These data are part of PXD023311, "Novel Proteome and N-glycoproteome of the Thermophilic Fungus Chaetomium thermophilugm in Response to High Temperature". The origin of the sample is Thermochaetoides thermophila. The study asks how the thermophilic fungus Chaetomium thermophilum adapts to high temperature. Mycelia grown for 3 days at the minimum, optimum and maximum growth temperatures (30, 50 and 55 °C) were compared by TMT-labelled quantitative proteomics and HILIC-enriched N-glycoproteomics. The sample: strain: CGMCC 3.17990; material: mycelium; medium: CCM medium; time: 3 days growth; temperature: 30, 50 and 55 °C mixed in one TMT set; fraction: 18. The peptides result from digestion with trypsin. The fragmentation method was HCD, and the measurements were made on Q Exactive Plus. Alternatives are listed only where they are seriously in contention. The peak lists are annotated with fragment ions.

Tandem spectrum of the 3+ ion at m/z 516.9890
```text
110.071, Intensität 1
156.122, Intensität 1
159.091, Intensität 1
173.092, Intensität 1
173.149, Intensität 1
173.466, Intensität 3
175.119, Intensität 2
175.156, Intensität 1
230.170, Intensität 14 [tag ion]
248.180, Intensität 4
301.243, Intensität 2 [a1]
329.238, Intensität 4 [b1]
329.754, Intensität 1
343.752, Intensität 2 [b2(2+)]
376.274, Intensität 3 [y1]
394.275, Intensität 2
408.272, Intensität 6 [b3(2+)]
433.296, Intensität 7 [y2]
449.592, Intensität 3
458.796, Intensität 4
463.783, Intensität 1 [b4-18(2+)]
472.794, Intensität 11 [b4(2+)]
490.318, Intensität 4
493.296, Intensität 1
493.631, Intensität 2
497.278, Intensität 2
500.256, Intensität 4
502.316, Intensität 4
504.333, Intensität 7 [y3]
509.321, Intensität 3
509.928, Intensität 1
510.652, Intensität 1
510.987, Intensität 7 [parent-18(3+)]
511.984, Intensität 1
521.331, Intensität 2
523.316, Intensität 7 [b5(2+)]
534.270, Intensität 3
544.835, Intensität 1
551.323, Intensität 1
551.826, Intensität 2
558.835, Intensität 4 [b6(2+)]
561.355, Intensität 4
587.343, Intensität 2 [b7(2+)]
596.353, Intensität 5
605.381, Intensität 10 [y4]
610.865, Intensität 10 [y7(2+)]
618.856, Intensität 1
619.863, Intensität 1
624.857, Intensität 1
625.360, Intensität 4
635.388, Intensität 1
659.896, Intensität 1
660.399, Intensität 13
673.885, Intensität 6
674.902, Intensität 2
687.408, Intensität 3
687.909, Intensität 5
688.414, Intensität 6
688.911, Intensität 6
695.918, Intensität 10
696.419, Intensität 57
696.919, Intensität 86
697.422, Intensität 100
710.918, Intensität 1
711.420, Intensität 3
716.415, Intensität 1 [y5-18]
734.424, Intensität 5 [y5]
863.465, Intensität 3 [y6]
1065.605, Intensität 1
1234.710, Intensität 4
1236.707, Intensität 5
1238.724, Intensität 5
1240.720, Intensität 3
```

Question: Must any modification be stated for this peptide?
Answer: Yes, the peptide is modified: a TMT 6/10/11-plex tag on the N-terminus, a TMT 6/10/11-plex tag on K2 and a TMT 6/10/11-plex tag on K8.

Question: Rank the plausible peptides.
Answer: (+229.16)-VK(+229.16)EETAGK(+229.16)
Conf.: 99%

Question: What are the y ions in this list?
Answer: y1, y2, y3, y4, y5, y6 and y7.

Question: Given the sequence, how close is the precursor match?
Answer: Theoretical m/z = 516.9903, thus error = -2.6 ppm.

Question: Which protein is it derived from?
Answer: HMG box domain-containing protein (CTHT_0009550, G0S0C7, Chaetomium thermophilum), residues 145 to 152.